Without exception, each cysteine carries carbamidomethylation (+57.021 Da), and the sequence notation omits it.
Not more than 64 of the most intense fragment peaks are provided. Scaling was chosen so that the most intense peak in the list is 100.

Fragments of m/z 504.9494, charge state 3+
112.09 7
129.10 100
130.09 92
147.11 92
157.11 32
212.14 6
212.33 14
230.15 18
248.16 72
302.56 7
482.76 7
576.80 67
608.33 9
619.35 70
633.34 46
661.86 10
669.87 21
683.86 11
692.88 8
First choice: RPASGRPELMGITK, probability 90%
Monoisotopic mass: 1511.8242 Da; Precursor error: +1.4 ppm; Intensity explained: 79%; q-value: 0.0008; Precursor neutral mass: 1511.826 Da; Residues the ladder does not order: R1-L9, M10-G11
Interpreted peaks: 112.09 is immonium R-NH3, 129.10 is y1-H2O, 130.09 is y1-NH3, 147.11 is y1, 230.15 is y2-H2O, 248.16 is y2, 482.76 is b9++, 576.80 is b11++, 608.33 is b6-NH3, 633.34 is b12++, 669.87 is y13-H2O++, 683.86 is b13++

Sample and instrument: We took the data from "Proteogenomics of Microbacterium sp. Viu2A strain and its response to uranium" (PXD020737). The sample was sourced from Microbacterium sp. Experimental condition: strain: Viu2A. Protease for the digest: trypsin. What were the spectra measured on? Q Exactive HF.